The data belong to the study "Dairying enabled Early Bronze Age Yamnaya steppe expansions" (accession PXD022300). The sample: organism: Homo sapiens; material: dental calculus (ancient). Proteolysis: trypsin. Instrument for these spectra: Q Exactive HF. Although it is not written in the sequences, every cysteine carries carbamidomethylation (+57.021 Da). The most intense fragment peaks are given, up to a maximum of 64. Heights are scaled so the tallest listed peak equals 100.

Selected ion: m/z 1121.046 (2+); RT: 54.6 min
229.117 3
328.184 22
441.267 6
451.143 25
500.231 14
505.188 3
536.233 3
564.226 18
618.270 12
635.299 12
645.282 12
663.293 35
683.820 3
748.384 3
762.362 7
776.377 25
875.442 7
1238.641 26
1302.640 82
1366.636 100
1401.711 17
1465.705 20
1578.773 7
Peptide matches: {"YGDDLVIVPTGAM(ox)TNIATAM(ox)R": "probable, 90%"}
Modifications: oxidation on M13 and oxidation on M20; Monoisotopic mass: 2240.0817 Da; Intensity explained: 87%; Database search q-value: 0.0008; Measured neutral mass: 2240.077 Da; Order not shown by the fragments: Y1-D4, T10-R21
Annotated peaks: 229.12 -> int. DL, 328.18 -> int. DLV, 441.27 -> int. DLVI, 451.14 -> b4+, 536.23 -> a5+, 564.23 -> b5+, 635.30 -> y12++, 645.28 -> b6-H2O+, 663.29 -> b6+, 683.82 -> y13++, 748.38 -> a7+, 776.38 -> b7+, 875.44 -> b8+, 1302.64 -> y13-CH4SO+, 1366.64 -> y13+, 1401.71 -> y14-CH4SO+, 1465.71 -> y14+, 1578.77 -> y15+